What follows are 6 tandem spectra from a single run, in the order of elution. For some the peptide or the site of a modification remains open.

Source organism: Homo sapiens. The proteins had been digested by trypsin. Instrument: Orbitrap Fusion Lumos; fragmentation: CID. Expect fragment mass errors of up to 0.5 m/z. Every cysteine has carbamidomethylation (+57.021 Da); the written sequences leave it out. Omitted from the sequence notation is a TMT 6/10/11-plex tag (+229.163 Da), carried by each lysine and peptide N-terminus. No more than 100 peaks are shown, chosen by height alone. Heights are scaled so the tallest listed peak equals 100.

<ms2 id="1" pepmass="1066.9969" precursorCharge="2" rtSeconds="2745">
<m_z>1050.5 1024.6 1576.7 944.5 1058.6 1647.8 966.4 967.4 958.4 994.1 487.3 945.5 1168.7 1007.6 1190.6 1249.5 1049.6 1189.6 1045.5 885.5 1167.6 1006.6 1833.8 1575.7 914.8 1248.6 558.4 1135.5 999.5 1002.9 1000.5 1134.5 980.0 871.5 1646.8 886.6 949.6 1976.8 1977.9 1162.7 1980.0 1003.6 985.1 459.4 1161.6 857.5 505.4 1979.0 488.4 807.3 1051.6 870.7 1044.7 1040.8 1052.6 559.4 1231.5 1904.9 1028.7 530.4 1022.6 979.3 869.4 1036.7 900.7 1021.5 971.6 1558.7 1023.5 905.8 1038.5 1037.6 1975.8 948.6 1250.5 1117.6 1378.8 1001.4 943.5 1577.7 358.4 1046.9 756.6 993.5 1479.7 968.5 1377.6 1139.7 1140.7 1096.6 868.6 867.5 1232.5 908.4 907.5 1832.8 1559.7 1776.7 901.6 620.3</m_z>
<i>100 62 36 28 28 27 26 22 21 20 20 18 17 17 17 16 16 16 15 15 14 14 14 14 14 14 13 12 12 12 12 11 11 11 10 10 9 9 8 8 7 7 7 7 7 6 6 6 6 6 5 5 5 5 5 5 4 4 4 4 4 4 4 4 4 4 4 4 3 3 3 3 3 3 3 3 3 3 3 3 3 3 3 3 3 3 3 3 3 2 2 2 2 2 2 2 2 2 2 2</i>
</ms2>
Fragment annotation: 358.4 [b2], 459.4 [a3], 487.3 [b3], 488.4 [b3 iso1], 530.4 [a4], 558.4 [b4], 559.4 [b4 iso1], 756.6 [b6], 857.5 [a7], 867.5 [b7-H2O], 869.4 [y8], 885.5 [b7], 886.6 [b7 iso1], 966.4 [y9], 971.6 [a8], 999.5 [b8], 1096.6 [b9], 1117.6 [y11-NH3], 1134.5 [y11], 1167.6 [b10], 1231.5 [y12-NH3], 1232.5 [y12-NH3 iso1], 1248.6 [y12], 1377.6 [y13], 1558.7 [y15-NH3], 1559.7 [y15-NH3 iso1], 1575.7 [y15], 1646.8 [y16], 1832.8 [y18]
Match: AGEAPTENPAPPTQQSSAE plus a sodium ion in place of a proton (+21.982 Da), site not determined
Match confidence: 90%
Close rivals: none

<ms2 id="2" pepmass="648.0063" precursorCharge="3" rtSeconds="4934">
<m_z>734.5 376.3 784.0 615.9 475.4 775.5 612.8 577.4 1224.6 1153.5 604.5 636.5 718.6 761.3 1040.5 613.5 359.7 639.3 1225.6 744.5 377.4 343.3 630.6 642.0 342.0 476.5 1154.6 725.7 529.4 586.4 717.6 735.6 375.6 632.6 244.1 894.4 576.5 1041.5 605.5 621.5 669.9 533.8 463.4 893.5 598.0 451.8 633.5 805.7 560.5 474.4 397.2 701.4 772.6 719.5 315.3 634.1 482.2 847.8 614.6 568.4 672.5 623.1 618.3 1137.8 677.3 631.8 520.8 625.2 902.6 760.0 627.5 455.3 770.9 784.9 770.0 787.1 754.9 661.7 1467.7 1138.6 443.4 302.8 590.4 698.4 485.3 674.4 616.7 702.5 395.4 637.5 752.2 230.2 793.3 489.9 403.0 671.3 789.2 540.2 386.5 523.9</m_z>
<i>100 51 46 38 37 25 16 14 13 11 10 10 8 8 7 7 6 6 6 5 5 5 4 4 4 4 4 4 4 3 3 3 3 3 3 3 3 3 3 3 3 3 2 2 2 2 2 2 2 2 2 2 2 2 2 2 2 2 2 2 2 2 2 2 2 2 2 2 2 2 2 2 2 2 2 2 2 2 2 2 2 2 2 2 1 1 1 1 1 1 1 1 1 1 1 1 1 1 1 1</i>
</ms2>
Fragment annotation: 359.7 [y4^2+], 376.3 [y1], 377.4 [y1 iso1], 451.8 [y6^2+], 577.4 [b8^2+], 586.4 [y3-H2O], 604.5 [y3], 605.5 [y3 iso1], 612.8 [b9^2+], 669.9 [b10^2+], 701.4 [y4-NH3], 718.6 [y4], 719.5 [y4 iso1], 734.5 [y11-H2O^2+], 761.3 [b5], 784.0 [b12^2+], 894.4 [b6-H2O], 1040.5 [b7], 1041.5 [b7 iso1], 1153.5 [b8], 1154.6 [b8 iso1], 1224.6 [b9], 1225.6 [b9 iso1]
Match: QVCSGEQLANLDK with a sodium ion in place of a proton (+21.982 Da) (unlocalised)
Match confidence: 90%
Close rivals: none

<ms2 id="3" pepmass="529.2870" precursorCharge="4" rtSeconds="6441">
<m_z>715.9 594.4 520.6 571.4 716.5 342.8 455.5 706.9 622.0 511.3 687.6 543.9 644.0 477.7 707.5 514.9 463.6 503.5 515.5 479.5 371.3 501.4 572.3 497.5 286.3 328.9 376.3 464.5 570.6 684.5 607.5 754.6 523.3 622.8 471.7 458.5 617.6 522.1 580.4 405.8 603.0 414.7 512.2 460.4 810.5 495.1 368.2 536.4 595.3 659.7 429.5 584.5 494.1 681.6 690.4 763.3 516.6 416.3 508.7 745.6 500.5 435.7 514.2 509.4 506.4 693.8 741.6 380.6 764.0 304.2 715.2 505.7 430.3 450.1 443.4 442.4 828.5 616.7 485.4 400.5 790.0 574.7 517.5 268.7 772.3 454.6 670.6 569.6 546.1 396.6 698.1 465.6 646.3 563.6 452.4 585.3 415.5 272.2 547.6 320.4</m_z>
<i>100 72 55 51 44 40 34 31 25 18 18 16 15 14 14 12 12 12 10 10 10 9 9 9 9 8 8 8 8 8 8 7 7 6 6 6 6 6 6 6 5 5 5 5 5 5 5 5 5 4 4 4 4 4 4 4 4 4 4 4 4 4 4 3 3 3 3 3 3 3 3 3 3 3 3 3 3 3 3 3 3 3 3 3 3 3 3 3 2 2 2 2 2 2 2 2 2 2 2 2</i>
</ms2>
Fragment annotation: none
Match: unassigned

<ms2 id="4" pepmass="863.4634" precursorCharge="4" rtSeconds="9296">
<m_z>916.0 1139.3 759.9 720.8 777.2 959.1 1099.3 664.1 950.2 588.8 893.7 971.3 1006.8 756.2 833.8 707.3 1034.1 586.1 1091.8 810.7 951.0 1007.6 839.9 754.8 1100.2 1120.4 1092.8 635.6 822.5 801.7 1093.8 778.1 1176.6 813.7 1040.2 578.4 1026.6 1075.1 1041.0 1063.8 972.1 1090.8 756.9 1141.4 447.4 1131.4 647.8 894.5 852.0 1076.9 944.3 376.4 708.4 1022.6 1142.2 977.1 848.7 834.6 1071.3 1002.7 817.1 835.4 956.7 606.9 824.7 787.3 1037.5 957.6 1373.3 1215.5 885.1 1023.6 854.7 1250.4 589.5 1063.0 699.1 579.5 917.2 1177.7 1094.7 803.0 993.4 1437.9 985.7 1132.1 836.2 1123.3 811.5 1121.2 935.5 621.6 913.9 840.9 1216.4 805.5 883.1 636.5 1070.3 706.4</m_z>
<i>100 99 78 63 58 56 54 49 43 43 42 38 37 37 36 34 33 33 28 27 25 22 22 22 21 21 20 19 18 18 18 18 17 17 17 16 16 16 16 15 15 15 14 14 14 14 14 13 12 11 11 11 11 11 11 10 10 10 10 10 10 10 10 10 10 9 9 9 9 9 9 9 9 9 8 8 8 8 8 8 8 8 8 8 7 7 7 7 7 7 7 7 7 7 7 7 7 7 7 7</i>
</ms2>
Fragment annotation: none
Match: no reliable match

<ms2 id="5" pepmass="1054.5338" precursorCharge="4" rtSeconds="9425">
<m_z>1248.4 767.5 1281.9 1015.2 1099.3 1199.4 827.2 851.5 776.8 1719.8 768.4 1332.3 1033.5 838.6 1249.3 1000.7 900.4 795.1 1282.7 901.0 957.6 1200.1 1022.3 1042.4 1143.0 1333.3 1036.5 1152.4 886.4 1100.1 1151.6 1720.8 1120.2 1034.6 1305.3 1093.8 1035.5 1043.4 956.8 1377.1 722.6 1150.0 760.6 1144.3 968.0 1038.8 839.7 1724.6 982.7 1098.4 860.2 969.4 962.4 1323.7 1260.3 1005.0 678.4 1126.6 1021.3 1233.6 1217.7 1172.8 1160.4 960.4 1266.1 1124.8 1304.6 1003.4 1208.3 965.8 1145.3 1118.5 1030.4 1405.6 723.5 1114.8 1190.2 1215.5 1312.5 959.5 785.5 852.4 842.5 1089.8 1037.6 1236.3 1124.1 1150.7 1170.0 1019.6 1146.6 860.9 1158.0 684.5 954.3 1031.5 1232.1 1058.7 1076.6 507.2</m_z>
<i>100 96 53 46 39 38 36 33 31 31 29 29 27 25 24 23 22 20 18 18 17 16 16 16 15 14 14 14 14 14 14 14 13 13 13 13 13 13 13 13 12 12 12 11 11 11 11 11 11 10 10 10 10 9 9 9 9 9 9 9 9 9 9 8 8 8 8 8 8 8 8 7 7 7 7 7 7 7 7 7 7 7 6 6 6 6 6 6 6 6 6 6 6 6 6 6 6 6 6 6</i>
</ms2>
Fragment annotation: 507.2 [y2], 767.5 [y4], 768.4 [y4 iso1], 776.8 [y12^2+], 827.2 [y13^2+], 838.6 [y5], 839.7 [y5 iso1], 959.5 [b7], 969.4 [y6], 1000.7 [y16^2+], 1015.2 [b18^2+], 1058.7 [b19^2+], 1093.8 [y18^2+], 1098.4 [y7], 1099.3 [b20-H2O^2+], 1151.6 [b21^2+ or y8-H2O], 1199.4 [b22-H2O^2+ or y20^2+], 1208.3 [b22^2+], 1217.7 [b9], 1248.4 [y21^2+], 1281.9 [b23^2+], 1304.6 [b10], 1332.3 [b24^2+], 1377.1 [y24^2+], 1719.8 [b15], 1720.8 [b15 iso1], 1724.6 [b32^2+]
Match: GLDEEGEEESSAGSLPLVSVSLFTPLTAAEMAPYMK as its M+1 isotope
Match confidence: 99%
Close rivals: none
Share of listed intensity explained: 47% | Residues the ladder does not order: G1-E7, S11-A12, G13-L15, P16-V18, S21-L22, P25-A29, P33-Y34, M35-K36

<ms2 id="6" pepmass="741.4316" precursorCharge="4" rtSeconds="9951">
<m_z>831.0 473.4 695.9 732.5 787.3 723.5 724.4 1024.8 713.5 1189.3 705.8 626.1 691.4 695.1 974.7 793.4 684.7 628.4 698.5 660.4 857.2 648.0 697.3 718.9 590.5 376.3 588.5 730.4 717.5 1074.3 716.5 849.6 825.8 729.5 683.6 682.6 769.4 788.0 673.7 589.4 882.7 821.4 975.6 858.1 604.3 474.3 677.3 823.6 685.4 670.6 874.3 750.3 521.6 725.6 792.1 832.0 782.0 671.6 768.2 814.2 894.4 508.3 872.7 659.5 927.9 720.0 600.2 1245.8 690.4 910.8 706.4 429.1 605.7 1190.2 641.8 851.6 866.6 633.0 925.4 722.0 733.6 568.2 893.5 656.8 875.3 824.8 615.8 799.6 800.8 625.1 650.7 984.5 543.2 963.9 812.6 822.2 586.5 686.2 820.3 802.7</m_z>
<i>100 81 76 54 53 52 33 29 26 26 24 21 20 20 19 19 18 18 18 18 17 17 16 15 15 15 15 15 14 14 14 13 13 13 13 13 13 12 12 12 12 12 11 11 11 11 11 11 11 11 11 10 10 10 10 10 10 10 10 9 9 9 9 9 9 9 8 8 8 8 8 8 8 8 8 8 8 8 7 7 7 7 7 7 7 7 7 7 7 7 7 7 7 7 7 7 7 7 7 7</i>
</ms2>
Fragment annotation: 376.3 [y1], 473.4 [y2], 474.3 [y2 iso1], 586.5 [y3], 628.4 [b4], 633.0 [y9^2+], 698.5 [y4-NH3], 713.5 [b13^2+], 769.4 [y12^2+], 882.7 [y14^2+], 1024.8 [b19^2+], 1074.3 [b20^2+], 1189.3 [b22^2+], 1245.8 [b23^2+]
Match: TALLDAAGVASLLTTAEVVVTEIPK with a sodium ion in place of a proton (+21.982 Da); the site is not settled
Match confidence: 40%
Close rivals: none